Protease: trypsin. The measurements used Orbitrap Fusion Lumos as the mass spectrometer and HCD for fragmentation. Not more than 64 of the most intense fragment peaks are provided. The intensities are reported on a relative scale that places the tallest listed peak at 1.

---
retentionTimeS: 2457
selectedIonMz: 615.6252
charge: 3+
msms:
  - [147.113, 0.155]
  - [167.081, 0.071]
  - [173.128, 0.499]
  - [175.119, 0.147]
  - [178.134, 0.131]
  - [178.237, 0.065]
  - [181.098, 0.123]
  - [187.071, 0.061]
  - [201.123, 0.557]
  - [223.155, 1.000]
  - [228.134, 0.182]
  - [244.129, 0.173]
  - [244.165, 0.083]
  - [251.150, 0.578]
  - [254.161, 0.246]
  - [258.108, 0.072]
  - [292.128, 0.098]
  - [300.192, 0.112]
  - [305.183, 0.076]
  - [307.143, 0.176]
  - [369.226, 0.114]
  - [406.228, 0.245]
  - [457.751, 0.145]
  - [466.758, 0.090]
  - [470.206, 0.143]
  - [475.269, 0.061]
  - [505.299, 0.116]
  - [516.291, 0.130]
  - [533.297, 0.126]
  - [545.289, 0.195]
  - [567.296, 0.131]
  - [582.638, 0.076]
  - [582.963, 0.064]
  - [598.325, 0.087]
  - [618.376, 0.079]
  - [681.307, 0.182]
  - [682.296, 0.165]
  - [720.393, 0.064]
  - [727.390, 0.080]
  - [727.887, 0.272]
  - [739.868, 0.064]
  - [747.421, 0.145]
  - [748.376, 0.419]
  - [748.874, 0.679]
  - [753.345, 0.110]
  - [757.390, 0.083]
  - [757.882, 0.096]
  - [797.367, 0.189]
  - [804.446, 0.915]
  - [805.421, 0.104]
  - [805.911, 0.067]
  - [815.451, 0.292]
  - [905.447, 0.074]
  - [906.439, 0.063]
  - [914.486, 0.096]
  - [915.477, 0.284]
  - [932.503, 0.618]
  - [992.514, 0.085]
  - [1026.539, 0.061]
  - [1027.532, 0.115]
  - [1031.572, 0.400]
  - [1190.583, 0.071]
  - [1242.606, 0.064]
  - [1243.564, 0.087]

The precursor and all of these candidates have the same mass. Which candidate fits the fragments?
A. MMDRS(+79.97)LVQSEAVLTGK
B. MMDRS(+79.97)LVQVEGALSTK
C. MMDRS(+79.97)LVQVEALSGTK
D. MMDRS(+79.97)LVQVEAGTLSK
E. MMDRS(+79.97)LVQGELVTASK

Option E. Counting the matched b and y ions gives 7 for A, 6 for B, 8 for C, 7 for D and 11 for E.

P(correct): 99%
Fragment annotation: 147.113: y_1 +K, 305.183: y_3 +AS, 406.228: y_4 +T, 505.299: y_5 +V, 618.376: y_6 +L, 747.421: y_7 +E, 804.446: y_8 +G, 932.503: y_9 +Q, 466.758: y_9++, 1031.572: y_10 +V, 516.291: y_10++, 914.486: y_9-H2O, 915.477: y_9-NH3, 457.751: y_9-H2O++, 1242.606: b_11-H3PO4, 757.390: b_14-H3PO4++, 797.367: b_14-H2O++, 582.963: p-H3PO4+++